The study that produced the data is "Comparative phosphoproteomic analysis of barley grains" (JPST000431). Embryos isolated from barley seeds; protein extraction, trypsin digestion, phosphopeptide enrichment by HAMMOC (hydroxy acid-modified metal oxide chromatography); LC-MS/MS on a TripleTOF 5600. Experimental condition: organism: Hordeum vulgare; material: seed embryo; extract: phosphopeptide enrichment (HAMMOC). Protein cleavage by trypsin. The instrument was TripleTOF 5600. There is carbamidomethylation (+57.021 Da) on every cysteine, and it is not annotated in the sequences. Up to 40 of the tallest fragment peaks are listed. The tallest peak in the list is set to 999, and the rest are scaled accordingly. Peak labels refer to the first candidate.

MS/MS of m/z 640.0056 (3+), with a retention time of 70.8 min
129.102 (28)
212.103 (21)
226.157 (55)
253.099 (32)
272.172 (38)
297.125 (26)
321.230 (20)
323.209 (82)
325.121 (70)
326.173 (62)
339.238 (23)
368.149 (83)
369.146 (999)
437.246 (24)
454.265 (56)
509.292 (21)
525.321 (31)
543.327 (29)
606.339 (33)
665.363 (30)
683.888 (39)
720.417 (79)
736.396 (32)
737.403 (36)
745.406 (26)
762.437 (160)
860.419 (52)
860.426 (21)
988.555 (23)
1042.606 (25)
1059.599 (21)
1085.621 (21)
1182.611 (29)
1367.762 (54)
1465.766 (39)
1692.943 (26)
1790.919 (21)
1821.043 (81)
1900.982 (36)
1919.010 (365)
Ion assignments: 762.437 y7-H3PO4, 454.265 b4, 226.157 b2, 860.419 y7, 683.888 y13-H3PO4^2, 272.172 y2, 736.396 b7, 525.321 y4, 665.363 b6, 1182.611 y10, 437.246 b4-NH3, 339.238 b3, 321.230 b3-H2O
What it could be: {"KPLDPNAPPKPAS[+79.9663]PRPR": 0.99}
Modified residues: phosphorylation on S13 | Mass error: -1.9 ppm | Share of listed intensity explained: 20% | Bonds covered: 8 of 16 | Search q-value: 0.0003 | Order not fixed by the main ion series: K1-P2, P5-N6, P8-K10, P11-S13, P14-R15, P16-R17